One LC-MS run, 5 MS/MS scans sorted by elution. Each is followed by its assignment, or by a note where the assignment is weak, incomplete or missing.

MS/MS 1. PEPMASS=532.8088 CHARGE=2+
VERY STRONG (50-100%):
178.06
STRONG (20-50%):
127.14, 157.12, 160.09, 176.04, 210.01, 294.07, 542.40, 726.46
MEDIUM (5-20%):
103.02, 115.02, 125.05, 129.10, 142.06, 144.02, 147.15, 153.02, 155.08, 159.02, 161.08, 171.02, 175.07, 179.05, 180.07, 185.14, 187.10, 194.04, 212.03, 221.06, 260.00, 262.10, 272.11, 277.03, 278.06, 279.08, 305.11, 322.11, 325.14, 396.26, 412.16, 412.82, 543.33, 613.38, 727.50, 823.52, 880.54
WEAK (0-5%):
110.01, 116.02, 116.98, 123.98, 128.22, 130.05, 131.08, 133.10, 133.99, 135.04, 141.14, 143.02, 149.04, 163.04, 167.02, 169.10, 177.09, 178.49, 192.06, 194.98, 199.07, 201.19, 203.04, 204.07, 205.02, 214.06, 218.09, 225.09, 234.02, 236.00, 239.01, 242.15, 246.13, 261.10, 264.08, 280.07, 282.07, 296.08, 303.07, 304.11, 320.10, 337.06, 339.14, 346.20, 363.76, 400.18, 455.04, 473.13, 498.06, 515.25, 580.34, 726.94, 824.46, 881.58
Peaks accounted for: none
Call: no reliable match

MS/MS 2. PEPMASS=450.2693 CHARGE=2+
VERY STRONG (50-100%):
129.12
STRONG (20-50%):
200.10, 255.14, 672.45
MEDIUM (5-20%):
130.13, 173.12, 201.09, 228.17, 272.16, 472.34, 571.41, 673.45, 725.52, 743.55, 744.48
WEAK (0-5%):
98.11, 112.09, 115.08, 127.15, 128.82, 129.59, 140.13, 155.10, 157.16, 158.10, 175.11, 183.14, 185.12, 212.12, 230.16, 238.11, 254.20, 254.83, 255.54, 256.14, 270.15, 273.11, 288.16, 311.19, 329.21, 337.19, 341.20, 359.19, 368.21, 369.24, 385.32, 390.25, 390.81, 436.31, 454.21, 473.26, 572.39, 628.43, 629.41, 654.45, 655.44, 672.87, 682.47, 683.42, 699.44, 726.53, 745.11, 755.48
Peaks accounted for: y1 = 175.11 | y6 = 672.45 | b7 = 725.52 | y1-NH3 = 158.10 | y3-H2O = 341.20 | a2 = 200.10
Call: KVPESLAR
Reliability: 85%
Alternative assignments: nothing close
Modifications: none
Mass error: +0.5 ppm
Share of listed intensity explained: 18%
Order taken from the database: K1-V2, P3-A7

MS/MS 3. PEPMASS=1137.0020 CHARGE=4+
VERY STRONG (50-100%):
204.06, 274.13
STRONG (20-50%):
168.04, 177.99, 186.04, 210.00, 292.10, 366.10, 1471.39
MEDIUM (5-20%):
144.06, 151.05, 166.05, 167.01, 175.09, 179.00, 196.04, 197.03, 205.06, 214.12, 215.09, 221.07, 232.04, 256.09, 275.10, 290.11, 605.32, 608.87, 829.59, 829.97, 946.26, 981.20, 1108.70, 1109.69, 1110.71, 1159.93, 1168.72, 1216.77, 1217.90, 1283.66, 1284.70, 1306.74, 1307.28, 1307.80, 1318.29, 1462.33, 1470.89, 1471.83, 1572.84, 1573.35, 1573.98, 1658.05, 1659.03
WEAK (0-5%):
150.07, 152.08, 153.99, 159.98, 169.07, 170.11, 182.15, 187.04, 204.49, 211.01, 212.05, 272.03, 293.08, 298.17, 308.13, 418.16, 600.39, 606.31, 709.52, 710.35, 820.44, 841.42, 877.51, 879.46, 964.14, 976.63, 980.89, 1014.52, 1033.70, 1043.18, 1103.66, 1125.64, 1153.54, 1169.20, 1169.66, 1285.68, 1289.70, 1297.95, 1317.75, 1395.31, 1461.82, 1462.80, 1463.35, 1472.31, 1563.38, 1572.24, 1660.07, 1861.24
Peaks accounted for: none
Call: no reliable match

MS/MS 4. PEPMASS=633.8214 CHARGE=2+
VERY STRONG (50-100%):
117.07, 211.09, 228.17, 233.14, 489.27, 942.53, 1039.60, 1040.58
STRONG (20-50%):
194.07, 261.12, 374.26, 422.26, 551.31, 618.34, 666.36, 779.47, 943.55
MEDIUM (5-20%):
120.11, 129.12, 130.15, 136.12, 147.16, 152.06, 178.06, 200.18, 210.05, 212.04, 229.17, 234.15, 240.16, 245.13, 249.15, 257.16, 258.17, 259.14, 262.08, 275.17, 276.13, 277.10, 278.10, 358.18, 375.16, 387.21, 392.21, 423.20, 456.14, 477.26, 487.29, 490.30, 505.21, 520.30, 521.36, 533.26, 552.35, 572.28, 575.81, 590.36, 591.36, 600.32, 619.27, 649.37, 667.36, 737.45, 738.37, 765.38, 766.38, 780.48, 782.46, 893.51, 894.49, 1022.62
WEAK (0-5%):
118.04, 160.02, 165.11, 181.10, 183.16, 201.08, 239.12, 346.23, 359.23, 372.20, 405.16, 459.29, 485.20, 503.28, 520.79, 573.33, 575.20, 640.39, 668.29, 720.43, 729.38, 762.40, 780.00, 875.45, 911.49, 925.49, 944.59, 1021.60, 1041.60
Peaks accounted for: y1 = 147.16 | y2 = 275.17 | y3 = 422.26 | y4 = 551.31 | y5 = 666.36 | y6 = 779.47 | y7 = 942.53 | y8 = 1039.60 | y8(2+) = 520.30 | b2 = 228.17 | y1-H2O = 129.12 | y2-H2O = 257.16 | y2-NH3 = 258.17 | y3-NH3 = 405.16 | y4-H2O = 533.26 | y5-NH3 = 649.37 | y6-NH3 = 762.40 | y7-NH3 = 925.49 | y8-H2O = 1021.60 | y8-NH3 = 1022.62 | b2-NH3 = 211.09 | a2 = 200.18 | Imm-F = 120.11 | Imm-Y = 136.12 | y3 M+1 = 423.20 | y4 M+1 = 552.35 | y5 M+1 = 667.36 | y7 M+1 = 943.55 | y8 M+1 = 1040.58
Call: VQPYLDEFQK
Reliability: 99%
Alternative assignments: nothing close
Modifications: none
Mass error: -0.8 ppm
Share of listed intensity explained: 46%
Order taken from the database: V1-Q2

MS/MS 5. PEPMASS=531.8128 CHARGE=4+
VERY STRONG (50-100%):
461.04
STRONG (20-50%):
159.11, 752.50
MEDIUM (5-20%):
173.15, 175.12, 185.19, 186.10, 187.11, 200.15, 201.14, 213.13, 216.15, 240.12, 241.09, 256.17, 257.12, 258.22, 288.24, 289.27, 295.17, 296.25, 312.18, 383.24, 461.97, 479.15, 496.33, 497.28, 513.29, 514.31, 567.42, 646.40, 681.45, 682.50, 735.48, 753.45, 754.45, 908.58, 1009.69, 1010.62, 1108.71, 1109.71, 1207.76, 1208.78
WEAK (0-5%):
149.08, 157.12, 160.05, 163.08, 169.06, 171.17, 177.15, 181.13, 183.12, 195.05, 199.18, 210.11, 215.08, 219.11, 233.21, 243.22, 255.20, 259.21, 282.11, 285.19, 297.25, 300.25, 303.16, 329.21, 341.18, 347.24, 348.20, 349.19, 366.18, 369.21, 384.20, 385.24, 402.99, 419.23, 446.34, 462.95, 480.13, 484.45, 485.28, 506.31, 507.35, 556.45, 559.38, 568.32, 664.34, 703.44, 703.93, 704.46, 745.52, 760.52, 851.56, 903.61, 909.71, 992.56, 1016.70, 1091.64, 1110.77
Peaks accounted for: none
Call: no peptide assigned

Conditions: The digest was prepared with trypsin. The peptide ions were fragmented by HCD. MS2 resolution: low (0.5 m/z tolerance).